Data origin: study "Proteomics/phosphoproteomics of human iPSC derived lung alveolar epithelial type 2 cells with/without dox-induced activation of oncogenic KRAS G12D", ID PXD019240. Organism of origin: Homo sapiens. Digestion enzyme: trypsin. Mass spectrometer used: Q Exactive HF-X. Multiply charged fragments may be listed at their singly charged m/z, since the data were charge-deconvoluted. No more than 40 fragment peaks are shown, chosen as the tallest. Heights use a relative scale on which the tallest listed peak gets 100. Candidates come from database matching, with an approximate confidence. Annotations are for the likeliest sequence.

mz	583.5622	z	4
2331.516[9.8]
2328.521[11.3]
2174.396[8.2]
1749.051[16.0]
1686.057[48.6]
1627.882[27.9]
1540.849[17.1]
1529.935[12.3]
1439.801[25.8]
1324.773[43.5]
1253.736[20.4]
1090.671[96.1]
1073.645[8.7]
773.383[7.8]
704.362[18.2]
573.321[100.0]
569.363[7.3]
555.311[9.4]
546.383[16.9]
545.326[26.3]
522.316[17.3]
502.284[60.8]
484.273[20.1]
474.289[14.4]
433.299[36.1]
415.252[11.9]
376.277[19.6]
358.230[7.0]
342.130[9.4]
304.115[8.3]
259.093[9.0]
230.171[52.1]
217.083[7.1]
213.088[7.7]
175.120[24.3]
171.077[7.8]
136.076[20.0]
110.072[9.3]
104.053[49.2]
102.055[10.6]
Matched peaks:
  573.32 b5
  1090.67 y7
  502.28 b4
  230.17 whole tag
  104.05 immonium M
  1324.77 y9
  1627.88 y12
  545.33 a5
  1439.80 y10
  175.12 y1
  1253.74 y8
  484.27 b4-H2O
  136.08 immonium Y
  704.36 b6
  522.32 y4
  1540.85 y11
  474.29 a4
  415.25 b3
  555.31 b5-H2O
  110.07 immonium H
  1073.65 y7-NH3
  304.12 internal STD
  773.38 b7-H2O
  569.36 internal PK[TMT6plex]N
  217.08 internal TD
  358.23 b2
Top hit: [TMT6plex]-GAGSAMSTDAYPK[TMT6plex]NPHLR - confident
Source protein: Synaptosomal-associated protein 29 (SNAP29, O95721) | Protein positions: 179-196 | Precursor neutral mass: 2330.220 Da